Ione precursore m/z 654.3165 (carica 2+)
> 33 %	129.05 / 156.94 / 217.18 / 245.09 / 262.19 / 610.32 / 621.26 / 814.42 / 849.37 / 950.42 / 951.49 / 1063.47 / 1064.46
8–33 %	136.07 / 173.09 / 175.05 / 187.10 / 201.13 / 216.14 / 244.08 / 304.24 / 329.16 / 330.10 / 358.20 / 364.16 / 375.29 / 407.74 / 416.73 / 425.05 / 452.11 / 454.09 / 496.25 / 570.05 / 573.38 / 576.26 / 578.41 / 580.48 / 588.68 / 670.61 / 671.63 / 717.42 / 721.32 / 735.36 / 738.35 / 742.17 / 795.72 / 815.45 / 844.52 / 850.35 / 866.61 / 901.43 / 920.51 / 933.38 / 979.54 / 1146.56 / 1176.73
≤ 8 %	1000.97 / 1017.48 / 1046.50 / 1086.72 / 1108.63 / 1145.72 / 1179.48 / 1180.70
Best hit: MLLTNTQEDSR
Est. probability: 99%
Formula: C52H90N16O21S | Error: -0.2 ppm | Intensity explained: 39% | Species: Mus musculus | Precursor neutral mass: 1306.618 Da | Residues whose order the peaks leave open: T6-D9
Peak annotations:
175.05 → y1
262.19 → y2
735.36 → y6
849.37 → y7
950.42 → y8
1063.47 → y9
1176.73 → y10
245.09 → b2
358.20 → b3
573.38 → b5
244.08 → y2-H2O
933.38 → y8-NH3
217.18 → a2
330.10 → a3
850.35 → y7 13C
951.49 → y8 13C
1064.46 → y9 13C

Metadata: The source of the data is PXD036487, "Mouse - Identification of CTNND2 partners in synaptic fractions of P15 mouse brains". Organism of origin: Mus musculus. Sample details: strain: Swiss; material: brain synaptic membrane fraction; time: postnatal day 15. The peptides come from proteins digested with trypsin. These are HCD spectra acquired on Orbitrap Fusion. Fragment masses are of low resolution, good to about 0.5 m/z.